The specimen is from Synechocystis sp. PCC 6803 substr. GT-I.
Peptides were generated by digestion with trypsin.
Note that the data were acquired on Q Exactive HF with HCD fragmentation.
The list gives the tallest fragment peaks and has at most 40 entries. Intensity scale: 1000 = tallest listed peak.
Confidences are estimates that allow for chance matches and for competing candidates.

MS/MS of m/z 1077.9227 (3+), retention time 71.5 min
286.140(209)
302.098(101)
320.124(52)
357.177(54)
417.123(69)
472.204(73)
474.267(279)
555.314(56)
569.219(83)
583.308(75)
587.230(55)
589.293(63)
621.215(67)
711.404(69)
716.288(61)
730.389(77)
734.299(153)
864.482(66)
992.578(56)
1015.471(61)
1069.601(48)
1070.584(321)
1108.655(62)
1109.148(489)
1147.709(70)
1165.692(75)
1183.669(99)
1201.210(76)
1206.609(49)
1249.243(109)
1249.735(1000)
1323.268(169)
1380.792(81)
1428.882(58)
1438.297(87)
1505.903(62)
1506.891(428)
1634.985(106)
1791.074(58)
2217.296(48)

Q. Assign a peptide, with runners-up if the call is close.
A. GLDADDFPALPTVEGVKPLLLPVATLN(+0.98)EGLR (confidence 99%)

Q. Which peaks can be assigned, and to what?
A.
1249.74	y24++
1109.15	y21++
1506.89	y14+
1070.58	y10+
474.27	y4+
286.14	b3+
1323.27	y25++
734.30	b7+
1634.99	y15+
302.10	DAD internal
1183.67	y11+
1438.30	y27++
569.22	b6-H2O+
1380.79	y26++
1201.21	y23++
583.31	PTVEGV internal
1165.69	y22++
472.20	b5+
417.12	DADD internal
589.29	y5+
1015.47	b10+
716.29	b7-H2O+
1791.07	y17+
587.23	b6+
357.18	b4+
2217.30	y21+

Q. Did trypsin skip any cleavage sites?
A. There are none.

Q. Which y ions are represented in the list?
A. y4, y5, y10, y11, y14, y15, y17, y21, y22, y23, y24, y25, y26 and y27.